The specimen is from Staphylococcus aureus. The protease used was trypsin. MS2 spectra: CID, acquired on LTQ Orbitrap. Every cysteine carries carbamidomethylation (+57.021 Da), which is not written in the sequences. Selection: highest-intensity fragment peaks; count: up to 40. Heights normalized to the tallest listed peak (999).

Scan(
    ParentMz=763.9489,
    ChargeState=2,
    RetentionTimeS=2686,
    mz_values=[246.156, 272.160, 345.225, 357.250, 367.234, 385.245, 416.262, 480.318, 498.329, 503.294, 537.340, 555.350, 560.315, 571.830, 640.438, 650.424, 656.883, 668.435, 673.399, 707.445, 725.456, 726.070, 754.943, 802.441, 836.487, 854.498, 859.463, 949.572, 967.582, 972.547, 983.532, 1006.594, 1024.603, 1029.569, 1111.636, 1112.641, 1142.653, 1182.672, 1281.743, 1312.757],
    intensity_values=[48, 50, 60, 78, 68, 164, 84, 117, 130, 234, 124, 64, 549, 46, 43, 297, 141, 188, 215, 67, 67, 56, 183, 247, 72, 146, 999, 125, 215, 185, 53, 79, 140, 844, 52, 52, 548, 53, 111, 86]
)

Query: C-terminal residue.
Arginine, symbol R.

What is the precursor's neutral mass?
The expression (m/z − 1.00728) × 2 evaluates to 1525.883 Da.

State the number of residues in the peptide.
It has 16 residues.

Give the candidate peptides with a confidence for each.
TIGIIGLGEIGSAVAR, 0.99

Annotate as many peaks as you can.
246.16 (y2); 272.16 (b3); 345.23 (y3); 357.25 (a4); 367.23 (b4-H2O); 385.25 (b4); 416.26 (y4); 480.32 (b5-H2O); 498.33 (b5); 503.29 (y5); 537.34 (b6-H2O); 555.35 (b6); 560.32 (y6); 571.83 (y12²⁺); 640.44 (a7); 650.42 (b7-H2O); 656.88 (y14²⁺); 668.44 (b7); 673.40 (y7); 707.45 (b8-H2O); 725.46 (b8); 754.94 (parent-H2O²⁺); 802.44 (y8); 836.49 (b9-H2O); 854.50 (b9); 859.46 (y9); 949.57 (b10-H2O); 967.58 (b10); 972.55 (y10); 1006.59 (b11-H2O); 1024.60 (b11); 1029.57 (y11); 1111.64 (b12); 1112.64 (b12+i); 1142.65 (y12); 1182.67 (b13); 1281.74 (b14); 1312.76 (y14)

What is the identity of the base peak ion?
m/z 859.463 is identified as y9, representing the last 9 residues (GEIGSAVAR), charge 1+.

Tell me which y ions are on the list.
y2, y3, y4, y5, y6, y7, y8, y9, y10, y11, y12 and y14.

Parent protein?
Putative 2-hydroxyacid dehydrogenase SAV2305 (SAV2305, Q99RW8), residues 147 to 162.